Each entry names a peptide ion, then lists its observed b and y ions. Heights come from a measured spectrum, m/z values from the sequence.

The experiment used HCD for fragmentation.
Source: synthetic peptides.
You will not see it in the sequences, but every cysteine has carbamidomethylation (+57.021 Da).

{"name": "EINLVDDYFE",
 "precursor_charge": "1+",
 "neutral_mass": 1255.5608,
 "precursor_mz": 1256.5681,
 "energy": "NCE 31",
 "peakList": [[243.134,11,"b2"],[295.129,7,"y2"],[357.177,100,"b3"],[458.192,2,"y3"],[470.261,45,"b4"],[569.329,7,"b5"],[684.356,2,"b6"],[799.383,4,"b7"],[962.447,3,"b8"],[1109.515,2,"b9"]]}

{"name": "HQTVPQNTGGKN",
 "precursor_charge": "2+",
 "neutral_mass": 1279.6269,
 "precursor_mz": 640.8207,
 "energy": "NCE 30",
 "peakList": [[266.125,80,"b2"],[367.172,14,"b3"],[408.204,12,"y8²⁺"],[466.241,56,"b4"],[476.246,14,"y5"],[590.289,18,"y6"],[815.401,100,"y8"],[914.469,12,"y9"],[963.464,9,"b9"],[1015.517,38,"y10"],[1143.575,14,"y11"]]}

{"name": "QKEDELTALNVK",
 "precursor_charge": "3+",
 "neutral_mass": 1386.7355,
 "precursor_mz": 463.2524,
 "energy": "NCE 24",
 "peakList": [[147.113,4,"y1"],[246.181,4,"y2"],[272.676,4,"y5²⁺"],[315.640,5,"b5²⁺"],[323.200,20,"y6²⁺"],[360.224,10,"y3"],[372.182,10,"b6²⁺"],[379.742,4,"y7²⁺"],[386.203,2,"b3"],[422.706,4,"b7²⁺"],[458.225,2,"b8²⁺"],[473.308,36,"y4"],[501.230,2,"b4"],[544.345,66,"y5"],[621.322,1,"b11²⁺"],[630.273,24,"b5"],[645.393,100,"y6"],[743.357,9,"b6"],[758.477,6,"y7"],[844.405,2,"b7"],[915.442,2,"b8"]]}

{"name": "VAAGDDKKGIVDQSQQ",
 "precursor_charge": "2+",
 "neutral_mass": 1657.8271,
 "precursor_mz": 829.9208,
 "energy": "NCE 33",
 "peakList": [[147.076,63,"y1"],[171.113,100,"b2"],[242.150,18,"b3"],[275.135,28,"y2"],[362.167,37,"y3"],[414.198,12,"b5"],[490.226,14,"y4"],[585.312,26,"b12²⁺"],[605.253,21,"y5"],[623.325,18,"y11²⁺"],[657.320,19,"b7"],[692.857,21,"b14²⁺"],[744.868,19,"y14²⁺"],[756.886,23,"b15²⁺"],[780.387,30,"y15²⁺"],[785.415,33,"b8"],[842.437,14,"b9"],[955.521,51,"b10"],[1002.521,12,"y9"],[1054.589,49,"b11"],[1130.616,16,"y10"],[1169.616,42,"b12"],[1297.675,35,"b13"],[1384.707,23,"b14"]]}

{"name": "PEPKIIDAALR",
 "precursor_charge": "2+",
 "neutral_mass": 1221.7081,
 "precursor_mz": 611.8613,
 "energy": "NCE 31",
 "peakList": [[175.119,4,"y1"],[227.103,21,"b2"],[430.277,12,"y4"],[450.287,9,"y8²⁺"],[498.814,100,"y9²⁺"],[545.304,9,"y5"],[563.335,3,"y10²⁺"],[565.334,4,"b5"],[658.388,22,"y6"],[771.472,28,"y7"],[793.445,2,"b7"],[899.567,4,"y8"],[996.620,34,"y9"]]}

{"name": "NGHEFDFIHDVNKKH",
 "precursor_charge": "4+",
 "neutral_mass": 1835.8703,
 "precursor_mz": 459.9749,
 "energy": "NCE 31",
 "peakList": [[156.077,83,"y1"],[172.072,2,"b2"],[206.637,2,"y3²⁺"],[263.658,2,"y4²⁺"],[284.172,7,"y2"],[293.159,17,"y7³⁺"],[309.131,5,"b3"],[313.193,15,"y5²⁺"],[330.854,7,"y8³⁺"],[350.638,2,"b6²⁺"],[370.706,11,"y6²⁺"],[379.877,13,"y9³⁺"],[412.267,4,"y3"],[418.219,2,"y10³⁺"],[438.173,7,"b4"],[439.236,100,"y7²⁺"],[467.242,1,"y11³⁺"],[495.778,23,"y8²⁺"],[526.310,5,"y4"],[555.943,6,"y13³⁺"],[569.312,12,"y9²⁺"],[574.950,11,"y14³⁺"],[585.242,2,"b5"],[606.757,4,"b10²⁺"],[625.378,4,"y5"],[626.825,8,"y10²⁺"],[656.291,2,"b11²⁺"],[700.269,12,"b6"],[740.405,12,"y6"],[764.881,3,"y12²⁺"],[847.337,8,"b7"],[877.464,3,"y7"]]}

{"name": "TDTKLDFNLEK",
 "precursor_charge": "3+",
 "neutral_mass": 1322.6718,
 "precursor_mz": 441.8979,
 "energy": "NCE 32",
 "peakList": [[147.113,96,"y1"],[217.082,58,"b2"],[276.155,53,"y2"],[318.130,2,"b3"],[337.671,4,"b6²⁺"],[389.239,51,"y3"],[446.225,4,"b4"],[503.282,40,"y4"],[503.782,43,"y8²⁺"],[554.306,34,"y9²⁺"],[559.309,9,"b5"],[611.819,34,"y10²⁺"],[650.351,47,"y5"],[674.336,19,"b6"],[765.378,64,"y6"],[821.404,6,"b7"],[878.462,100,"y7"],[935.447,8,"b8"],[1006.557,8,"y8"]]}

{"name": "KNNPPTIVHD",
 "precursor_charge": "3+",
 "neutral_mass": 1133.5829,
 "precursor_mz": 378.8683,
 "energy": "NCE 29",
 "peakList": [[134.045,13,"y1"],[242.132,2,"y4²⁺"],[243.145,5,"b2"],[271.104,100,"y2"],[276.150,1,"b5²⁺"],[326.674,2,"b6²⁺"],[341.182,10,"y6²⁺"],[357.188,82,"b3"],[370.172,44,"y3"],[389.708,14,"y7²⁺"],[454.241,36,"b4"],[483.256,21,"y4"],[584.304,26,"y5"],[652.341,3,"b6"],[681.357,18,"y6"]]}

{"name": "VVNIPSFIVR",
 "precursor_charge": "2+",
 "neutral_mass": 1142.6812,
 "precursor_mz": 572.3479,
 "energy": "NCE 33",
 "peakList": [[175.119,5,"y1"],[199.144,18,"b2"],[313.187,42,"b3"],[359.716,4,"y6²⁺"],[426.271,2,"b4"],[621.372,4,"y5"],[718.425,100,"y6"],[831.509,8,"y7"],[945.552,36,"y8"],[1044.620,2,"y9"]]}

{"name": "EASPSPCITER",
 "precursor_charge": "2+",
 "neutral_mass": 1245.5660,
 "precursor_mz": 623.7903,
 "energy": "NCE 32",
 "peakList": [[175.119,8,"y1"],[201.087,12,"b2"],[288.119,5,"b3"],[304.162,2,"y2"],[388.192,58,"y6²⁺"],[405.209,12,"y3"],[431.708,8,"y7²⁺"],[480.234,23,"y8²⁺"],[518.293,10,"y4"],[523.750,8,"y9²⁺"],[678.324,13,"y5"],[775.377,100,"y6"],[862.409,31,"y7"],[959.461,64,"y8"],[1046.494,14,"y9"]]}

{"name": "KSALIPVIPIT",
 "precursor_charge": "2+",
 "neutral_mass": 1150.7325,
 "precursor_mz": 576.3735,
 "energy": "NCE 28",
 "peakList": [[120.066,6,"y1"],[233.150,3,"y2"],[305.700,2,"b6²⁺"],[330.202,100,"y3"],[355.234,2,"b7²⁺"],[400.255,4,"b4"],[411.776,9,"b8²⁺"],[443.286,5,"y4"],[460.302,16,"b9²⁺"],[513.340,36,"b5"],[610.392,1,"b6"],[639.408,13,"y6"],[709.461,19,"b7"],[822.545,93,"b8"],[1032.682,3,"b10"]]}